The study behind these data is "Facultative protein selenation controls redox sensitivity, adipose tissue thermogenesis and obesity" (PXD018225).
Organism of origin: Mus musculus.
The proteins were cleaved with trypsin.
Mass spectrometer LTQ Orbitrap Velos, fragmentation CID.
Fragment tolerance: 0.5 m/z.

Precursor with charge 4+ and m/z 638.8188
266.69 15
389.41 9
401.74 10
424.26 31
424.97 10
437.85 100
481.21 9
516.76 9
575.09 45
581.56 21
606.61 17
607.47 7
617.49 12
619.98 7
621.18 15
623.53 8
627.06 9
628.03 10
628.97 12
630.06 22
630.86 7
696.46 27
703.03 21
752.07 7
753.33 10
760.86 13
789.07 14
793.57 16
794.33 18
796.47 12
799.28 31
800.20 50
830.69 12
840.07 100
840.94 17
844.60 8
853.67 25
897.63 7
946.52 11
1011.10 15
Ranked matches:
1) [+229.1629]-RMQNDSAENETAEGEEK[+229.1629]R | 99%
PTMs: a TMT 6/10/11-plex tag on the N-terminus and a TMT 6/10/11-plex tag on K17 | Chemical formula: C96[13C]8H172N30[15N]2O40S | Share of listed intensity explained: 66% | Backbone bonds with an ion: 12 of 17 | From protein: Caldesmon 1 (Cald1, E9QA15) | Position in protein: 136-153 | Protein's organism: Mus musculus | Observed mass: 2551.246 Da | Stretches of unproven order: R1-N4, N9-E10, G14-E15
Marked peaks:
  266.69 y2++
  424.26 y5++
  437.85 b5++
  481.21 b6++
  516.76 b7++
  575.09 y8++
  581.56 b8++
  617.49 a3
  696.46 y10++
  703.03 b10++
  752.07 y11-H2O++
  753.33 b11++
  760.86 y11++
  789.07 b12++
  793.57 b17+++
  796.47 y12++
  840.07 y13++
  844.60 b13-H2O++
  853.67 b13++
  897.63 y14++
  946.52 b15++
  1011.10 b16++